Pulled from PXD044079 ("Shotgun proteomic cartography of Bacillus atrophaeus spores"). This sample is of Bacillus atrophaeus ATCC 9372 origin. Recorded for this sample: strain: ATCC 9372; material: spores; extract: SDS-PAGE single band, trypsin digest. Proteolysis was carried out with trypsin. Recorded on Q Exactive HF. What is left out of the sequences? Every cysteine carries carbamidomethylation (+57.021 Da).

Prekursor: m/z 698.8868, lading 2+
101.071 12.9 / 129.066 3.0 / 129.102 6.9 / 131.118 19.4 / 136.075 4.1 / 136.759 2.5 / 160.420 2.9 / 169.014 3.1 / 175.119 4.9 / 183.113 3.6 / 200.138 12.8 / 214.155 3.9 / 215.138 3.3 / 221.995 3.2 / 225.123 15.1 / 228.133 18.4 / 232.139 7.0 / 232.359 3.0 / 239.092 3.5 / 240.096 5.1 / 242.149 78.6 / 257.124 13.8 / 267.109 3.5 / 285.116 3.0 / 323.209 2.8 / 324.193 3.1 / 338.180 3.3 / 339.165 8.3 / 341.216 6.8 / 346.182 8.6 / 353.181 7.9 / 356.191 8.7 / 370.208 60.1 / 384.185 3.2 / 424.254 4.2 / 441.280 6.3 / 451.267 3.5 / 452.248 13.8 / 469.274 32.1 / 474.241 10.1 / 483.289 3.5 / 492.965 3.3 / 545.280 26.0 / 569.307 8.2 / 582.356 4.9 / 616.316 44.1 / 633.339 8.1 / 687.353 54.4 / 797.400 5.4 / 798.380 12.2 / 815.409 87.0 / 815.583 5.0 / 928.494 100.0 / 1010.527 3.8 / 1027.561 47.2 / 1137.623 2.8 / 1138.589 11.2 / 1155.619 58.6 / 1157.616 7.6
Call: IQQVIQAAAQNGR
How sure: 99%
Alternatives: -
Formula: C58H101N21O19
Precursor error: +0.6 ppm
Share of listed intensity explained: 85%
Backbone bonds with an ion: 11 of 12
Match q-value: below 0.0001
From protein: Ribonuclease J (rnj, A0ABN3ZBL5)
Organism: Bacillus atrophaeus
Neutral mass: 1395.759 Da
Residues the ladder does not order: I1-Q2
Fragment assignments: y(9) at 928.494; y(8) at 815.409; b(2) at 242.149; b(3) at 370.208; y(11) at 1155.619; y(7) at 687.353; y(10) at 1027.561; y(6) at 616.316; b(4) at 469.274; y(5) at 545.280; internal QV at 228.133; b(2)-NH3 at 225.123; internal QQ at 257.124; b(4)-NH3 at 452.248; imm Q at 101.071; internal QV-CO at 200.138; y(8)-NH3 at 798.380; y(11)-NH3 at 1138.589; y(4) at 474.241; internal QQV at 356.191; y(3) at 346.182; b(3)-NH3 at 353.181; y(2) at 232.139; internal QVI at 341.216; a(4) at 441.280; y(1) at 175.119; b(5) at 582.356; a(2) at 214.155; y(10)-NH3 at 1010.527; b(4)-H2O at 451.267